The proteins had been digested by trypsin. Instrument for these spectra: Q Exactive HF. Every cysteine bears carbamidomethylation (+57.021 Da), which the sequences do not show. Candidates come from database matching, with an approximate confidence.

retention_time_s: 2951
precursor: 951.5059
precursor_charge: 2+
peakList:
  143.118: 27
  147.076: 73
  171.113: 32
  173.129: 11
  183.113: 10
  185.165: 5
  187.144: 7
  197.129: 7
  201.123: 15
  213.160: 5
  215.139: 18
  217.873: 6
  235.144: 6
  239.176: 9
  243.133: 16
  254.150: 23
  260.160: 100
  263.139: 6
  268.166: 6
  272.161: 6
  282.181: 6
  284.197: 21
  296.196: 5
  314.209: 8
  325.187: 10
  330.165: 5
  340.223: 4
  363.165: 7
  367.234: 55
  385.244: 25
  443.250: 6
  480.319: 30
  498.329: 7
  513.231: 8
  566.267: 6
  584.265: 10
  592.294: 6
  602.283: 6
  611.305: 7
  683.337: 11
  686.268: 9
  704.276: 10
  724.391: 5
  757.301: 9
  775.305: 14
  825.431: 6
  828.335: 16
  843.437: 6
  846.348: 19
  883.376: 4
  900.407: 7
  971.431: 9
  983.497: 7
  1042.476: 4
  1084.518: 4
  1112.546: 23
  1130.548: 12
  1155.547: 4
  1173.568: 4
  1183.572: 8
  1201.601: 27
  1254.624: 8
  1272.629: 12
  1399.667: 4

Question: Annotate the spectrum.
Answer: {"a2": 143.118, "y1": 147.076, "b2": 171.113, "internal VT-CO": 173.129, "internal VT-H2O": 183.113, "internal VL-CO": 185.165, "internal LT-CO": 187.144, "internal LT-H2O": 197.129, "internal VT": 201.123, "internal VL": 213.160, "internal LT": 215.139, "y2-NH3": 243.133, "internal AVT-H2O": 254.150, "y2": 260.160, "internal AVT": 272.161, "b3": 284.197, "internal VLT-H2O": 296.196, "internal VLT": 314.209, "internal TID": 330.165, "b4-H2O": 367.234, "b4": 385.244, "y4-NH3": 443.250, "b5-H2O": 480.319, "b5": 498.329, "b7-H2O": 724.391, "b8-H2O": 825.431, "b8": 843.437, "b10-H2O": 983.497, "b11-H2O": 1112.546, "b11": 1130.548, "b12": 1201.601, "b13-H2O": 1254.624, "b13": 1272.629}

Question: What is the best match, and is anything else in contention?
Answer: AVLTIDETGTEAAAVTVLQ
Confidence: almost certain

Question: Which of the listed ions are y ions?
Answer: y1 and y2.

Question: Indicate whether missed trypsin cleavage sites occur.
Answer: Missed sites: 0.

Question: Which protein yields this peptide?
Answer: Alpha-1-antitrypsin 1-1 (Serpina1a, P07758), residues 355 to 373.